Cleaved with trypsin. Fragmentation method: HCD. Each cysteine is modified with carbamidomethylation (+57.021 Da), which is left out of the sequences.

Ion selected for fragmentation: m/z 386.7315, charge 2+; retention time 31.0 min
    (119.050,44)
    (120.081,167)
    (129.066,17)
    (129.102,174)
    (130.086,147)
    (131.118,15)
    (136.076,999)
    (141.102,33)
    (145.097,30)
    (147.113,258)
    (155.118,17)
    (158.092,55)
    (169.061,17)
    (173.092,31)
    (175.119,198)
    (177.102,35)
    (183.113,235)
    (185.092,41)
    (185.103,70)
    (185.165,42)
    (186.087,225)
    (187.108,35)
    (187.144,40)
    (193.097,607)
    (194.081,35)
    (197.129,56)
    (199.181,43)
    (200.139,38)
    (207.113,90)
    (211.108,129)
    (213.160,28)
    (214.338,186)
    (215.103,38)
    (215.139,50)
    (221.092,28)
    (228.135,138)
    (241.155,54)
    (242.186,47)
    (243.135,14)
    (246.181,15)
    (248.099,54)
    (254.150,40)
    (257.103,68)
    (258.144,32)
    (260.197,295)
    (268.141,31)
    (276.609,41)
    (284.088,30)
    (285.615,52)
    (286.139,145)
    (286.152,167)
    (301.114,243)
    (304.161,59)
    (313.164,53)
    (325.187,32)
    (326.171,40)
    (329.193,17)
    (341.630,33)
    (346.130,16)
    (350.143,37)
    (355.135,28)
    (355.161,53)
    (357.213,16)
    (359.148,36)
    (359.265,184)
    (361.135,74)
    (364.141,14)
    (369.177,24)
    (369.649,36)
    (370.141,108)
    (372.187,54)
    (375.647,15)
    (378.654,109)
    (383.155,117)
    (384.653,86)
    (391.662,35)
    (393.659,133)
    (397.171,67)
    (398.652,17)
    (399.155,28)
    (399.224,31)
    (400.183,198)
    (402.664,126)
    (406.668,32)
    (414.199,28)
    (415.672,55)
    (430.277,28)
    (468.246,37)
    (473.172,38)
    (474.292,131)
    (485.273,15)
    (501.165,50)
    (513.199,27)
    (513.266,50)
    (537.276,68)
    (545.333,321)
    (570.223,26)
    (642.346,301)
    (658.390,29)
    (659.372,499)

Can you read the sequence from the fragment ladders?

At charge 2+, a precursor m/z of 386.7315 gives a neutral mass of 771.448 Da.

Reading the y ions from the C-terminus, with water plus a proton (19.018) as the start:
y1 147.113: +128.095 = K
y2 260.197: +113.084 = L/I
y3 359.265: +99.068 = V
y4 474.292: +115.027 = D
y5 545.333: +71.041 = A
y6 659.372: +114.039 = N
Intact peptide (MH+) less the final y ion: 113.08 = L/I

Here is the b series, read from the N-terminus and starting from a proton (1.007):
b2 228.135: +227.128 = tentatively A + R, or L/I + N, or Q + V, order unknown
b? 414.199: +186.064 = tentatively W, or A + D, or E + G, order unknown
b? 513.266: +99.067 = V
Whole peptide (MH+, less water) minus the last b ion: 241.18 = tentatively K + L/I, order unknown

Peptide: LNADVLK | calculated mass: 771.449 Da. Caveat: nothing in these steps tells L from I.

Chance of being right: 99%
Labelled peaks: 659.372 y6+, 545.333 y5+, 642.346 y6-NH3+, 260.197 y2+, 147.113 y1+, 301.114 internal NAD, 400.183 internal NADV, 359.265 y3+, 129.102 y1-H2O+, 130.086 y1-NH3+, 286.139 internal ADV, 228.135 b2+, 474.292 y4+, 211.108 b2-NH3+, 397.171 b4-NH3+, 513.266 b5+, 242.186 y2-H2O+, 200.139 a2+, 399.224 internal ADVL, 414.199 b4+, 485.273 a5+